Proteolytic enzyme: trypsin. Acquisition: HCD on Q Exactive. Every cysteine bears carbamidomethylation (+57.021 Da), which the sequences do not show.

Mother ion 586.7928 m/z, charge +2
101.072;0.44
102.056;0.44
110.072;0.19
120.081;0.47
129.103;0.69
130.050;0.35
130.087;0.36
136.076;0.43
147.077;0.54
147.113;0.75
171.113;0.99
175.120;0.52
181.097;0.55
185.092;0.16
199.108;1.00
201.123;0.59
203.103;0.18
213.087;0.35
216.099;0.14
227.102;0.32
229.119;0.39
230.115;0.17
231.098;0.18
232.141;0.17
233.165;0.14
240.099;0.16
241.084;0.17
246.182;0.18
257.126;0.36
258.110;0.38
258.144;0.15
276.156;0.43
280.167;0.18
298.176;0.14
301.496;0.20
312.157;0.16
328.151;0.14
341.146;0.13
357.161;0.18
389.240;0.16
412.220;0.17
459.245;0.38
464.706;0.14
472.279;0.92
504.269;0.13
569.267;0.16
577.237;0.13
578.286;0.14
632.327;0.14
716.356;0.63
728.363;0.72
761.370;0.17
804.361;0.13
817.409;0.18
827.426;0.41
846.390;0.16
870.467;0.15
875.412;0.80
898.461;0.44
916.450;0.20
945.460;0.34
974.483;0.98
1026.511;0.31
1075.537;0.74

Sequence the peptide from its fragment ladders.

With a charge of 2+, the precursor at m/z 586.7928 amounts to 1171.571 Da as a neutral molecule.

y series, C-terminal residue first, counted from water plus a proton (19.018):
y1 147.113: +128.095 = K
y2 276.156: +129.043 = E
y3 389.240: +113.084 = L/I
y4 504.269: +115.029 = D
y5 632.327: +128.058 = Q
y6 761.370: +129.043 = E
y7 875.412: +114.042 = N
y8 974.483: +99.071 = V
y9 1075.537: +101.054 = T
Delta (MH+ - last y): 97.04 = P

Take a proton (1.007) as the start and read the b series from the N-terminus:
b2 199.108: +198.101 = perhaps P + T (order unknown)
b3 298.176: +99.068 = V
b4 412.220: +114.044 = N

Matched to PTVNEQDLEK, 1171.572 Da calc. Note that the steps do not separate L from I.

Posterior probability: 0.99
Matched peaks:
147.11,y1
276.16,y2
389.24,y3
504.27,y4
632.33,y5
761.37,y6
875.41,y7
974.48,y8
1075.54,y9
199.11,b2
298.18,b3
412.22,b4
129.10,y1-H2O
130.09,y1-NH3
258.14,y2-H2O
181.10,b2-H2O
280.17,b3-H2O
171.11,a2
578.29,precursor-NH3++
101.07,immonium Q
102.06,immonium E